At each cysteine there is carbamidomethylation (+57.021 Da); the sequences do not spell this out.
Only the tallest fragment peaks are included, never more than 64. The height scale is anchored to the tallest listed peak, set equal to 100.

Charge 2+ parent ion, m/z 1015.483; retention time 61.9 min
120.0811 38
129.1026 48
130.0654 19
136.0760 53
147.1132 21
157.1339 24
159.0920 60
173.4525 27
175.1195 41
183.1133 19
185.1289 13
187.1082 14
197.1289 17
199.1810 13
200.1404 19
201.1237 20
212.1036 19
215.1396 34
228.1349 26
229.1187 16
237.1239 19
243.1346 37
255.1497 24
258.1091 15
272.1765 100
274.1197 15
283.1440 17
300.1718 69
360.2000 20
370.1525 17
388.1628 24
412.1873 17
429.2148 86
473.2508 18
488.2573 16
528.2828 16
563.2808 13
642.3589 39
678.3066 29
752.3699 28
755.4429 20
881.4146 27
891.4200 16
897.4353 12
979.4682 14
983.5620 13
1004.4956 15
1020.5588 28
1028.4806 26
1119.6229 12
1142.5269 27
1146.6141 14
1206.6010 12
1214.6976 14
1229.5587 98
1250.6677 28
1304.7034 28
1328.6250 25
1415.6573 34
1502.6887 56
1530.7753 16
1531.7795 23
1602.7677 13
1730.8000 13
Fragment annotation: immonium F (120.0811), immonium Y (136.0760), immonium W (159.0920), y1 (175.1195), internal VS (187.1082), internal EV-CO (201.1237), internal LE-CO (215.1396), internal EV (229.1187), internal LE (243.1346), a2 (272.1765), b2 (300.1718), y3 (360.2000), b3 (429.2148), y4 (488.2573), b4 (528.2828), y6 (752.3699), y7 (881.4146), y8 (1028.4806), y9 (1142.5269), y10 (1229.5587), y11 (1328.6250), y12 (1415.6573), y13 (1502.6887), y15 (1730.8000)
First choice: WLEVSSVSNFETYQANR
Estimated probability: 99%
Calculated mass: 2028.9541 Da
Share of listed intensity explained: 55%
Cleavages seen: 13 of 16

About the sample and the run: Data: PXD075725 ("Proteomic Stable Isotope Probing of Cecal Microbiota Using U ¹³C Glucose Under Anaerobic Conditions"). Sample details: organism: mouse cecal microbiota; treatment: 100% U-13C glucose labelling; medium: deoxygenated M9 medium with 0.3 g/L sodium thioglycolate; setting: anaerobic incubation. Enzymatic digestion was performed using trypsin. Acquisition: HCD on Orbitrap Fusion Lumos.